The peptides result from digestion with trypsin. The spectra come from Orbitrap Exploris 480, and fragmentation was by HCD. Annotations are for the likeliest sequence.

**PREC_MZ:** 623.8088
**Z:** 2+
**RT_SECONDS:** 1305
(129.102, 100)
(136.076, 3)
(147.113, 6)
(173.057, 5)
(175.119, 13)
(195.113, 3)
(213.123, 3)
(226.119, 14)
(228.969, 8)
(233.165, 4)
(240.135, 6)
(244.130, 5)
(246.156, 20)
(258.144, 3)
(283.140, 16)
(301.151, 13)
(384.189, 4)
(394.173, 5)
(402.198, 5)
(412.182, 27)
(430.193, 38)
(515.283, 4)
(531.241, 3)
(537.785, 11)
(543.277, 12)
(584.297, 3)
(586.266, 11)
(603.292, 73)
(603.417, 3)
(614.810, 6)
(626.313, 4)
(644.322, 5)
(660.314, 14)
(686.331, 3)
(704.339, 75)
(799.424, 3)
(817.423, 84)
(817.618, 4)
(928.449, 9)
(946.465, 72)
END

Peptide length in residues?
Its length is 11 residues.

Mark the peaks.
173.057: b2+, 175.119: y1+, 240.135: internal KE-H2O, 244.130: internal DK, 246.156: y2+, 258.144: internal KE, 283.140: b3-H2O+, 301.151: b3+, 402.198: a4+, 412.182: b4-H2O+, 430.193: b4+, 515.283: a5+, 537.785: y9++, 543.277: b5+, 586.266: y5-NH3+, 603.292: y5+, 626.313: b6-H2O+, 644.322: b6+, 686.331: y6-H2O+, 704.339: y6+, 817.423: y7+, 928.449: y8-H2O+, 946.465: y8+

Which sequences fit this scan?
1) GDKEITPMEAR: 99%

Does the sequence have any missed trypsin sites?
1 missed, following K3.